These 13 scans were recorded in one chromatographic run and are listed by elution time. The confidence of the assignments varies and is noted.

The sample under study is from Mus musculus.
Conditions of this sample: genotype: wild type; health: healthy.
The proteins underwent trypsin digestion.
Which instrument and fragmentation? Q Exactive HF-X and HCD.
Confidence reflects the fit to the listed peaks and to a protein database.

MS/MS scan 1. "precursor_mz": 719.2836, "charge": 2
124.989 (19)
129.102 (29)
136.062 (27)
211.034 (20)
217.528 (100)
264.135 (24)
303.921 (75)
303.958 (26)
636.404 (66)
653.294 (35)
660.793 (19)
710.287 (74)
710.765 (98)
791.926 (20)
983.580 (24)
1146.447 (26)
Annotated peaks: 1146.45 y(10); 129.10 y(1)-H2O; 264.14 a(2); 710.29 prec-H2O++; 710.77 prec-NH3++
Candidate peptides:
#1 QYDEDGHGMEEK (prob. 60%)

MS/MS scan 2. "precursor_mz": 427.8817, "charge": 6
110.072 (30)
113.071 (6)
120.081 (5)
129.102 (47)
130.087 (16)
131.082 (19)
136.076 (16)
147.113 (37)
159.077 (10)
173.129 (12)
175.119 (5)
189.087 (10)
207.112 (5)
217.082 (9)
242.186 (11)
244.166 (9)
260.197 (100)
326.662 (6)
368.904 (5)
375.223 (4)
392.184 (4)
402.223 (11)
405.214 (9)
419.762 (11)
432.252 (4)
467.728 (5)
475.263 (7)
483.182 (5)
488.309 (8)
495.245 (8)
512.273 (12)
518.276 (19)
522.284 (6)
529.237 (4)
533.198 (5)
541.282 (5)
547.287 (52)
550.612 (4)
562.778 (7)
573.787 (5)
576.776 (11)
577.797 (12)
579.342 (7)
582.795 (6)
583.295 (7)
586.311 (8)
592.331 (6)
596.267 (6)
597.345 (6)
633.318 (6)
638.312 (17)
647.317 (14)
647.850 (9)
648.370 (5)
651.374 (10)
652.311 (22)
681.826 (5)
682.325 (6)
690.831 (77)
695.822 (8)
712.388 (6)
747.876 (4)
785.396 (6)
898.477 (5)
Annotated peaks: 175.12 y(1) +R; 652.31 y(6); 326.66 y(6)++; 405.21 b(4); 695.82 y(13)-NH3++; 207.11 a(2); 110.07 H immonium; 136.08 Y immonium
Candidate peptides:
#1 AYLGPPPPPHQGPPMHHVPGHEGR (prob. 60%)

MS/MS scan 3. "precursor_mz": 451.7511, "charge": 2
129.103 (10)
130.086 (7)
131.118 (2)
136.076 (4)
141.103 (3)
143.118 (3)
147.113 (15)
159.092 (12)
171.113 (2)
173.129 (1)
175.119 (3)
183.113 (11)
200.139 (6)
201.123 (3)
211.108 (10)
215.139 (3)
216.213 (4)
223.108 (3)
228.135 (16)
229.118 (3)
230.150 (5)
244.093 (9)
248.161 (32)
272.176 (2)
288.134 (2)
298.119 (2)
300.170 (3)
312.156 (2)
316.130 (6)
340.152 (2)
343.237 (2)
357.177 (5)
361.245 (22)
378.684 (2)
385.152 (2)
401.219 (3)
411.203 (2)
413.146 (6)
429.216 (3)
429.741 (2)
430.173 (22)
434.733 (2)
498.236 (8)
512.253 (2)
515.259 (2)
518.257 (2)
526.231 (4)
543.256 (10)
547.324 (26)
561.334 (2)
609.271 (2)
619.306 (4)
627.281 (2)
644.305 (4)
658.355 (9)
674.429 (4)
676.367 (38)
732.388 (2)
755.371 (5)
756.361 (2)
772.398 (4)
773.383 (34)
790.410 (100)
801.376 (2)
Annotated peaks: 175.12 y(1) +R; 518.26 y(4) +VED; 619.31 y(5) +T; 732.39 y(6) +L; 171.11 b(2) +GL; 143.12 a(2)
Candidate peptides:
#1 GLLTVEDR (prob. 90%)
Mods: none | Calculated monoisotopic mass: 901.4869 Da | Share of listed intensity explained: 3% | Backbone bonds with an ion: 4 of 7 | Stretches of unproven order: G1-L2, V5-D7

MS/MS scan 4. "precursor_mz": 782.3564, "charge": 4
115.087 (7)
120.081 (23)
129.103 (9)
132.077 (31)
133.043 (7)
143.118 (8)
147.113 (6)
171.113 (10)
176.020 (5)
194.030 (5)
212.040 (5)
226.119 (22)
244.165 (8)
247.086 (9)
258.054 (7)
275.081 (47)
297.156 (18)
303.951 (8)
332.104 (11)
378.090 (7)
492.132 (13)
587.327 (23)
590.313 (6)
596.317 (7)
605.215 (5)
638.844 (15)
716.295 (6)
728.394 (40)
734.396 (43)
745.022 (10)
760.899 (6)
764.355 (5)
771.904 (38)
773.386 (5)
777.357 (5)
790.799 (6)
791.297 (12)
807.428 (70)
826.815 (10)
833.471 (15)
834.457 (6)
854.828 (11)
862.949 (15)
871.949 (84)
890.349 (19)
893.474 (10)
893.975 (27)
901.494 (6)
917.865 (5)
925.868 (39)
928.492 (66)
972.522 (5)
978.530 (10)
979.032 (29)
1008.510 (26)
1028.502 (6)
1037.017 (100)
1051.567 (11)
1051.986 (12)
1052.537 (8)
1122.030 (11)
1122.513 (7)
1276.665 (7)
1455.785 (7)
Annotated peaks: 587.33 y(5); 734.40 y(6) +F; 833.47 y(7) +V; 1051.57 y(9) +AF; 590.31 y(10)++ +Q; 638.84 y(11)++ +P; 790.80 b(14)++; 854.83 b(15)++ +Q; 890.35 b(16)++ +A; 925.87 b(17)++ +A; 716.30 b(20)+++ +PQA; 171.11 a(2); 297.16 APQ internal; 120.08 F immonium; 133.04 C(cam) immonium
Candidate peptides:
#1 TPHGTSEEGHC(cam)EEEQAAPQAFVFGQNLR (prob. 90%)
Mods: carbamidomethylation on C11 | Calculated monoisotopic mass: 3125.3897 Da | Share of listed intensity explained: 22% | Backbone bonds with an ion: 10 of 27 | Stretches of unproven order: T1-E14, G24-R28
Probable co-eluting peptide: NC(cam)GC(cam)LEASPSLEQLREENLK (3+, m/z 783.04): 147.11 y(1); 275.08 b(2); 332.10 b(3); 492.13 b(4); 605.22 b(5); 1455.79 y(12)

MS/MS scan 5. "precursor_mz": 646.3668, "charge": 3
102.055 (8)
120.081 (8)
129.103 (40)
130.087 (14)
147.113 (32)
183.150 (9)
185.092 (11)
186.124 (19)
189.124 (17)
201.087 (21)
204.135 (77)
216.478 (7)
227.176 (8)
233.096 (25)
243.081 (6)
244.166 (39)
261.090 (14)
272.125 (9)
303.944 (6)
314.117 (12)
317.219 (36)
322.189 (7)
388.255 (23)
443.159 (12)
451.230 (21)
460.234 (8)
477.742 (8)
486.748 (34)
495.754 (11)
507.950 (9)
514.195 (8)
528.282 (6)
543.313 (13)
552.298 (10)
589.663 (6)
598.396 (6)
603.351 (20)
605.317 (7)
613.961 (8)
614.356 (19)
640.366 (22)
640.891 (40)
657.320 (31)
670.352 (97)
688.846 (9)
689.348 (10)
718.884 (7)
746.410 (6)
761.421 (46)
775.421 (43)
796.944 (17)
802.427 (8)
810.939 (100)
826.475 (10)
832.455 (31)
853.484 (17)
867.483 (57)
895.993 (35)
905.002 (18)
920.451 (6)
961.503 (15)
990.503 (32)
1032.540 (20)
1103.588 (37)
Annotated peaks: 147.11 y(1) +K; 204.14 y(2) +G; 317.22 y(3) +L; 388.26 y(4) +A; 598.40 y(6) +PI; 640.89 y(12)++; 826.48 y(15)++ +IEE; 603.35 y(16)+++ +R; 528.28 b(4); 657.32 b(5) +E; 670.35 b(11)++; 718.88 b(12)++ +P; 775.42 b(13)++ +I; 810.94 b(14)++ +A; 867.48 b(15)++ +L; 895.99 b(16)++ +G; 129.10 y(1)-H2O; 130.09 y(1)-NH3; 186.12 y(2)-H2O; 761.42 y(14)-NH3++; 802.43 b(14)-NH3++; 102.06 a(1); 640.37 prec-H2O+++
Candidate peptides:
#1 ERIEEIRLEGNPIALGK (prob. 99%)
Mods: none | Calculated monoisotopic mass: 1936.0742 Da | Share of listed intensity explained: 57% | Backbone bonds with an ion: 10 of 16 | Stretches of unproven order: I3-E4, I6-N11

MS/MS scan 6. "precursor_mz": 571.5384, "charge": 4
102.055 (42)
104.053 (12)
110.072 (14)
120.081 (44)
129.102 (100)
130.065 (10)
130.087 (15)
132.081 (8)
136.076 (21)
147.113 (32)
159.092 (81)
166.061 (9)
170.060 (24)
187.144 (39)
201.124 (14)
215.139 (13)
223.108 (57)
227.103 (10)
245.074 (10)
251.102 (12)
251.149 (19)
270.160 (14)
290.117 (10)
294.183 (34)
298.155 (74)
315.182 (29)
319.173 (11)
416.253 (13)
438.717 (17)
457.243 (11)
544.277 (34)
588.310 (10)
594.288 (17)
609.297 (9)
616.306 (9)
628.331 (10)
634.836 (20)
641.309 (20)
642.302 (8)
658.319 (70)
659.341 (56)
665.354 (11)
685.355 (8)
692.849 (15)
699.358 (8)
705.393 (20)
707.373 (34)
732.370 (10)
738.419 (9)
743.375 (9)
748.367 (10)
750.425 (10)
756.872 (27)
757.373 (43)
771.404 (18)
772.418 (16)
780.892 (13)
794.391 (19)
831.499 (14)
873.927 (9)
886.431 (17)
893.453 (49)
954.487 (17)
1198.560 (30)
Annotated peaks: 147.11 y(1) +K; 294.18 y(2) +F; 457.24 y(3) +Y; 544.28 y(4) +S; 658.32 y(5) +N; 771.40 y(6) +L; 886.43 y(7) +D; 315.18 b(2) +WK; 634.84 b(11)++; 699.36 b(12)++ +E; 756.87 b(13)++ +D; 129.10 y(1)-H2O; 130.09 y(1)-NH3; 298.16 b(2)-NH3; 102.06 E immonium; 120.08 F immonium; 136.08 Y immonium; 159.09 W immonium; 757.37 b(13)++ M+1
Candidate peptides:
#1 WKPANLKDVTDEDLNSYFK (prob. 99%)
Mods: none | Calculated monoisotopic mass: 2282.1219 Da | Share of listed intensity explained: 49% | Backbone bonds with an ion: 9 of 18 | Stretches of unproven order: W1-K2, P3-D11

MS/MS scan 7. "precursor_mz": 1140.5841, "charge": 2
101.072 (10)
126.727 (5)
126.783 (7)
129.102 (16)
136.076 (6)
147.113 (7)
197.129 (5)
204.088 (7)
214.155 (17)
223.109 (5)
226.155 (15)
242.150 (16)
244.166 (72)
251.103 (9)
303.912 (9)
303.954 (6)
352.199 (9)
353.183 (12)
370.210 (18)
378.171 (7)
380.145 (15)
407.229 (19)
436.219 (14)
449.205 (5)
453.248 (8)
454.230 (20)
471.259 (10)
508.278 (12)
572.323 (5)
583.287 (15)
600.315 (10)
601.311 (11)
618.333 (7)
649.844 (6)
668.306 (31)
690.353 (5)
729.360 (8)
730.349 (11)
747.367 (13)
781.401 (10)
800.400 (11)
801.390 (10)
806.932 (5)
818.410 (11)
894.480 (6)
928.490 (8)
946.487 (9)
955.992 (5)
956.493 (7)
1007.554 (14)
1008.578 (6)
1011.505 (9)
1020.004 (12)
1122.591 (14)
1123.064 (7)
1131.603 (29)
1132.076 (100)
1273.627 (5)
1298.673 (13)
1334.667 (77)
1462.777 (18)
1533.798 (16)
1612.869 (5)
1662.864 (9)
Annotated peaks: 147.11 y(1) +K; 244.17 y(2) +P; 407.23 y(3) +Y; 508.28 y(4) +T; 668.31 y(5) +C(cam); 781.40 y(6) +I; 894.48 y(7) +L; 1007.55 y(8) +L; 1122.59 y(9) +D; 1334.67 y(11) +PD; 1462.78 y(12) +K; 1533.80 y(13) +A; 1662.86 y(14) +E; 955.99 y(16)++ +TF; 1020.00 y(17)++ +Q; 242.15 b(2) +QI; 370.21 b(3) +Q; 471.26 b(4) +T; 618.33 b(5) +F; 747.37 b(6) +E; 818.41 b(7) +A; 946.49 b(8) +K; 1273.63 b(11) +PDD; 1612.87 b(14) +LLI; 806.93 b(14)++; 129.10 y(1)-H2O; 226.16 y(2)-H2O; 1011.51 y(17)-NH3++; 352.20 b(3)-H2O; 353.18 b(3)-NH3; 453.25 b(4)-H2O; 454.23 b(4)-NH3; 600.32 b(5)-H2O; 729.36 b(6)-H2O; 730.35 b(6)-NH3; 800.40 b(7)-H2O; 801.39 b(7)-NH3; 928.49 b(8)-H2O; 101.07 a(1); 214.16 a(2); 1132.08 prec-NH3++; 378.17 TFE internal; 449.21 TFEA internal; 136.08 Y immonium; 956.49 y(16)++ M+1
Candidate peptides:
#1 QIQTFEAKPDDLLIC(cam)TYPK (prob. 99%)
Mods: carbamidomethylation on C15 | Calculated monoisotopic mass: 2279.1508 Da | Share of listed intensity explained: 80% | Backbone bonds with an ion: 16 of 18 | Stretches of unproven order: Q1-I2, P9-D10

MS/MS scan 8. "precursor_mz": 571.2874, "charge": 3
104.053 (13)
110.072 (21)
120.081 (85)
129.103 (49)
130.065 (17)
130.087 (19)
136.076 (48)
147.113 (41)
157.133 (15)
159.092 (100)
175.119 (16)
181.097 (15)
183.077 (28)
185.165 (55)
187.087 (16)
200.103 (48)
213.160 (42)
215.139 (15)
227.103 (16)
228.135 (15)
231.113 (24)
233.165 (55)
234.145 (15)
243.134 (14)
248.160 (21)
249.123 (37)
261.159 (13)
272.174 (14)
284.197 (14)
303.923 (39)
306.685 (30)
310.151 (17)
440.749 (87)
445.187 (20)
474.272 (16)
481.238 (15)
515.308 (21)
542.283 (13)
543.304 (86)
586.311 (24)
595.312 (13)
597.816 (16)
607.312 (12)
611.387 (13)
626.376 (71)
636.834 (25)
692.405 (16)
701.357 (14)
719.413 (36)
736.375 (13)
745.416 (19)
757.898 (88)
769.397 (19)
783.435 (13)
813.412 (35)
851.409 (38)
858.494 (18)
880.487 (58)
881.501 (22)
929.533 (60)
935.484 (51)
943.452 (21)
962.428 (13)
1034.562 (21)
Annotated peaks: 147.11 y(1) +K; 234.15 y(2) +S; 595.31 y(5) +DFV; 943.45 y(8) +NSF; 543.30 b(4); 769.40 b(6) +PE; 129.10 y(1)-H2O; 130.09 y(1)-NH3; 515.31 a(4); 120.08 F immonium; 159.09 W immonium
Candidate peptides:
#1 RISWPENSFDFVSK (prob. 90%)
Mods: none | Calculated monoisotopic mass: 1710.8366 Da | Share of listed intensity explained: 24% | Backbone bonds with an ion: 5 of 13 | Stretches of unproven order: R1-W4, P5-E6, N7-F9, D10-V12

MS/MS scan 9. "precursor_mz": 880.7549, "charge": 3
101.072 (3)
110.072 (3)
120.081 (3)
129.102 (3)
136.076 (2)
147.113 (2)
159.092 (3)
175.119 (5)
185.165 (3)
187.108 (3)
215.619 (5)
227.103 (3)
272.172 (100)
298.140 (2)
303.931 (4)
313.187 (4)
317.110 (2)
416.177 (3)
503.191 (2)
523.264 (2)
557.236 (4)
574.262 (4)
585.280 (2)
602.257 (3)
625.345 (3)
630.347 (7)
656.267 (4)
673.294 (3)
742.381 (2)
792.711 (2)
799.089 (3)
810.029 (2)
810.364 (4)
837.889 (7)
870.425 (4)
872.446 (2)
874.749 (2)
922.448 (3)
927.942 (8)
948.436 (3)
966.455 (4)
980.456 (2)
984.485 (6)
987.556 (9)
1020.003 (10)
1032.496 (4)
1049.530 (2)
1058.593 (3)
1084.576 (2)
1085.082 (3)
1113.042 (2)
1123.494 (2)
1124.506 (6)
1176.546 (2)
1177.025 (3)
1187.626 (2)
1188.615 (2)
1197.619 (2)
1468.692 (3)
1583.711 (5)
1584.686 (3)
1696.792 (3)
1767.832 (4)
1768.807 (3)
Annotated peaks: 175.12 y(1) +R; 272.17 y(2) +P; 870.43 y(16)++; 927.94 y(17)++ +D; 984.49 y(18)++ +I; 1020.00 y(19)++ +A; 1113.04 y(20)++ +W; 187.11 b(2) +VS; 416.18 b(4) +DN; 602.26 b(5) +W; 673.29 b(6) +A; 656.27 b(6)-NH3; 574.26 a(5); 874.75 prec-H2O+++; 317.11 SDN internal; 503.19 SDNW internal; 159.09 W immonium
Candidate peptides:
#1 VSDNWAIDSSAVSDWNVGRPPDPR (prob. 90%)
Mods: none | Calculated monoisotopic mass: 2639.2364 Da | Share of listed intensity explained: 52% | Backbone bonds with an ion: 8 of 23 | Stretches of unproven order: V1-S2, D3-N4, S9-D22

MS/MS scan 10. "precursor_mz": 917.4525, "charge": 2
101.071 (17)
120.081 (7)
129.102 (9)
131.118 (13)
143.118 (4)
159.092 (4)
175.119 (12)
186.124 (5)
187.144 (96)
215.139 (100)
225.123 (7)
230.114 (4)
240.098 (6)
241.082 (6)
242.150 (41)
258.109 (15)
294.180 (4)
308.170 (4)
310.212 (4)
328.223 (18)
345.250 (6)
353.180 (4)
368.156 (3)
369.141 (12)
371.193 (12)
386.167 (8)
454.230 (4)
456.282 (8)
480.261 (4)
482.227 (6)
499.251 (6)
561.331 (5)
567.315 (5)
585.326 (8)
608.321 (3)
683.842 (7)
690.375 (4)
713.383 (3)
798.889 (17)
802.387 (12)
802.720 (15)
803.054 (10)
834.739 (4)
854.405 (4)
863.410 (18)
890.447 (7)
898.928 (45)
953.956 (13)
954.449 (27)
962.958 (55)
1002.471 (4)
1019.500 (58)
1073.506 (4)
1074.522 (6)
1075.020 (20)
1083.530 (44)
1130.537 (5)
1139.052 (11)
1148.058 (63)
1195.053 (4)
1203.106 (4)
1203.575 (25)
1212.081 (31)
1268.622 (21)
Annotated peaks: 294.18 y(2) +FK; 480.26 y(3) +W; 608.32 y(4) +Q; 186.12 b(2) +GK; 129.10 y(1)-H2O; 101.07 Q immonium; 120.08 F immonium; 159.09 W immonium
Candidate peptides:
#1 GKFQDNFEFIQWFK (prob. 85%)
Mods: none | Calculated monoisotopic mass: 1832.8886 Da | Share of listed intensity explained: 5% | Backbone bonds with an ion: 4 of 13 | Stretches of unproven order: G1-K2, F3-I10, F13-K14

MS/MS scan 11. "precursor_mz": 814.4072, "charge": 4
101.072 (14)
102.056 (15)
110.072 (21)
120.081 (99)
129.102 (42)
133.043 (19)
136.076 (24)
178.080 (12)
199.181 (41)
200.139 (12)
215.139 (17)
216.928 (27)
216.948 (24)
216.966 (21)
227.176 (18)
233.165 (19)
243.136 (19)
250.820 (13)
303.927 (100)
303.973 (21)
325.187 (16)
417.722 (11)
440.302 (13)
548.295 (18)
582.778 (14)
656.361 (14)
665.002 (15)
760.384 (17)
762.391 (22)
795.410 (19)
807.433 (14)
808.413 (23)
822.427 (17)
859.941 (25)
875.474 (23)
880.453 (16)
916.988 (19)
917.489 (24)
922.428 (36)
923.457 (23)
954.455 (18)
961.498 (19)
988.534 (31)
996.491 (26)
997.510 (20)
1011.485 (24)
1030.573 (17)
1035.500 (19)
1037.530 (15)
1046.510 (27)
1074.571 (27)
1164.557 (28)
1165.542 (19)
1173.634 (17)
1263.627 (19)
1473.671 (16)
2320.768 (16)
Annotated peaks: 795.41 y(14)++; 859.94 y(15)++ +E; 996.49 y(17)++ +C(cam)I; 922.43 b(8); 1035.50 b(9) +L; 1164.56 b(10) +E; 582.78 b(10)++; 1263.63 b(11) +V; 129.10 y(1)-H2O; 1037.53 y(18)-NH3++; 923.46 b(16)-H2O++; 101.07 Q immonium; 102.06 E immonium; 110.07 H immonium; 133.04 C(cam) immonium; 136.08 Y immonium
Candidate peptides:
#1 SLRTEYGDLEVC(cam)IEVVDSVQEAIDHIHK (prob. 60%)

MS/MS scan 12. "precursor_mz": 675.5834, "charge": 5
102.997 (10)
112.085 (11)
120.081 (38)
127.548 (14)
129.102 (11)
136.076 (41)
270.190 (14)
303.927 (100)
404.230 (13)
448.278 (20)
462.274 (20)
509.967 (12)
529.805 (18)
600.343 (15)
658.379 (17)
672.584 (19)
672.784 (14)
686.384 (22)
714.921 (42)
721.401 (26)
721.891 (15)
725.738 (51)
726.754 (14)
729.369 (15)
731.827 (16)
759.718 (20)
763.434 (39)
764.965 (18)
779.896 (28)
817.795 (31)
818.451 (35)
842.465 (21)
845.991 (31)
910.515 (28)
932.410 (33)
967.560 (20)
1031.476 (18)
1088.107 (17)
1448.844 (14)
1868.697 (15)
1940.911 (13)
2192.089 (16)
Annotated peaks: 658.38 y(11)++; 714.92 y(12)++ +L; 509.97 y(13)+++ +V; 845.99 y(14)++ +Y; 910.52 y(15)++ +E; 1088.11 y(19)++; 725.74 y(19)+++; 763.43 y(20)+++ +I; 817.80 y(21)+++ +Y; 270.19 b(2) +LR; 462.27 b(9)++; 600.34 b(11)++ +YI; 721.40 b(14)++ +GNA; 842.47 b(16)++ +LE; 404.23 b(8)-NH3++; 120.08 F immonium; 136.08 Y immonium
Candidate peptides:
#1 LRPKGGSQVYIGNALEYVLKNIFQRPLGSR (prob. 90%)
Mods: none | Calculated monoisotopic mass: 3372.8783 Da | Share of listed intensity explained: 46% | Backbone bonds with an ion: 10 of 29 | Stretches of unproven order: L1-R2, P3-V9, G12-A14, K20-R30

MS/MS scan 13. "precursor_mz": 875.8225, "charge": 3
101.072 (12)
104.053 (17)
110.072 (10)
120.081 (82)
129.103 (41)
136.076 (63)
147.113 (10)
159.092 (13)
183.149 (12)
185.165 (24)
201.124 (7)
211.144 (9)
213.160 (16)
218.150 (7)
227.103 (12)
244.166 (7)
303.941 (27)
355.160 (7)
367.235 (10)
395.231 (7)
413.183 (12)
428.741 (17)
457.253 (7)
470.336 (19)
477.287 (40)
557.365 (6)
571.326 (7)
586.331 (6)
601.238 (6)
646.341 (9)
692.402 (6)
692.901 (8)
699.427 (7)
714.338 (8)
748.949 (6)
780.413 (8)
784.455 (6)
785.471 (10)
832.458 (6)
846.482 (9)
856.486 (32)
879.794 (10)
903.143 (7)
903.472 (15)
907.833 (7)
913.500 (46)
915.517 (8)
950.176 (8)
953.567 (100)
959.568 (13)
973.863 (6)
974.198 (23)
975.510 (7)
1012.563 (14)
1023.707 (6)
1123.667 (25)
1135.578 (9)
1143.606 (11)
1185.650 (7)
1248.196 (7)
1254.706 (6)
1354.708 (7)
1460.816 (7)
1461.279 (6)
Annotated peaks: 147.11 y(1) +K; 470.34 y(4) +PLL; 557.37 y(5) +S; 785.47 y(7) +DL; 953.57 y(9) +PA; 477.29 y(9)++; 1123.67 y(11) +GI; 1254.71 y(12) +M; 699.43 b(7); 846.48 b(8) +F; 959.57 b(9) +L; 1185.65 b(11) +PE; 780.41 b(14)++ +WMG; 129.10 y(1)-H2O; 1248.20 y(23)-NH3++; 1354.71 b(12)-NH3; 413.18 PEW internal; 571.33 PAAAFL internal; 104.05 M immonium; 120.08 F immonium; 159.09 W immonium
Candidate peptides:
#1 IFKPAAAFLPEWMGIPADLSPLLK (prob. 99%)
Mods: none | Calculated monoisotopic mass: 2624.4440 Da | Share of listed intensity explained: 45% | Backbone bonds with an ion: 12 of 23 | Stretches of unproven order: I1-A7, P10-E11, P16-A17, D18-L19, P21-L23